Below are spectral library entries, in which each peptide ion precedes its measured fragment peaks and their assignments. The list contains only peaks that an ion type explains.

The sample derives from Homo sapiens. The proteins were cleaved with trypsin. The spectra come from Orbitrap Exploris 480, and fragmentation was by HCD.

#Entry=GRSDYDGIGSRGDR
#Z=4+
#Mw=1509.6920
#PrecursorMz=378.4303
(136.076,97) "imm. Y"
(175.119,31) "y1"
(324.165,100) "y6 2+"
(347.171,16) "y3"
(380.708,29) "y7 2+"
(409.217,51) "y8 2+"
(416.189,59) "b4"
(457.730,18) "y9-H2O 2+"
(466.733,32) "y9 2+"
(579.245,18) "b5"
Posterior probability: 99%

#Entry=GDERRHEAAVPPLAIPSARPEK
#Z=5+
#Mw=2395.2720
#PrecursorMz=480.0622
(129.103,16) "y1-H2O"
(130.087,4) "y1-NH3"
(147.113,5) "y1"
(157.134,12) "int(LA-CO)"
(183.150,6) "int(PL-CO)"
(185.129,6) "int(LA)"
(211.145,7) "int(PL)"
(282.182,13) "int(PLA)"
(392.720,42) "y7 2+"
(393.571,3) "y11 3+"
(395.268,2) "int(PLAI)"
(412.228,3) "int(PSAR)"
(425.919,5) "y12 3+"
(440.702,3) "b7 2+"
(449.263,2) "y8 2+"
(467.710,2) "b8-NH3 2+"
(476.220,5) "b8 2+"
(511.742,36) "b9 2+"
(561.276,100) "b10 2+"
(589.850,3) "y11 2+"
(600.349,4) "y5"
(658.337,2) "b12 2+"
(687.379,13) "y6"
(714.875,6) "b13 2+"
(750.389,7) "b14 2+"
(767.413,2) "y7-NH3"
(784.432,43) "y7"
(897.518,2) "y8"
(968.558,4) "y9"
Posterior probability: 99%

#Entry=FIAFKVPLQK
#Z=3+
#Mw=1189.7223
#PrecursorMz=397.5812
(120.081,100) "imm. F"
(129.102,48) "y1-H2O"
(130.086,5) "y1-NH3"
(147.113,7) "y1"
(157.134,3) "int(IA-CO)"
(183.150,6) "int(PL-CO)"
(185.128,4) "int(IA)"
(211.143,6) "int(PL)"
(233.165,28) "a2"
(243.157,6) "y4 2+"
(257.160,6) "y2-H2O"
(258.146,9) "y2-NH3"
(261.159,4) "b2"
(275.172,4) "y2"
(276.172,6) "int(FK)"
(332.195,5) "b3"
(339.204,9) "int(PLQ)"
(347.210,4) "int(AFK)"
(356.738,4) "y6 2+"
(446.276,9) "int(AFKV)"
(465.785,3) "y8 2+"
(485.309,28) "y4"
(584.374,13) "y5"
(712.474,6) "y6"
(859.553,4) "y7"
Posterior probability: 99%

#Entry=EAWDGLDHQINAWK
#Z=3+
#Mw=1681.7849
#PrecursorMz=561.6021
(129.102,31) "y1-H2O"
(130.086,11) "y1-NH3"
(143.118,4) "int(GL-CO)"
(147.113,20) "y1"
(159.092,100) "imm. W"
(171.113,2) "int(GL)"
(173.092,19) "a2"
(183.076,9) "b2-H2O"
(201.087,4) "b2"
(253.094,4) "int(DH)"
(302.111,5) "int(WD)"
(333.193,10) "y2"
(369.154,4) "b3-H2O"
(404.227,4) "y3"
(448.738,6) "y7 2+"
(506.255,4) "y8 2+"
(518.271,5) "y4"
(591.306,12) "y10 2+"
(631.361,5) "y5"
(640.312,3) "y11-NH3 2+"
(648.820,15) "y11 2+"
(733.354,4) "y12-NH3 2+"
(741.864,3) "y12 2+"
(742.381,6) "y6-NH3"
(759.417,5) "y6"
(896.477,4) "y7"
(1011.510,4) "y8"
Posterior probability: 99%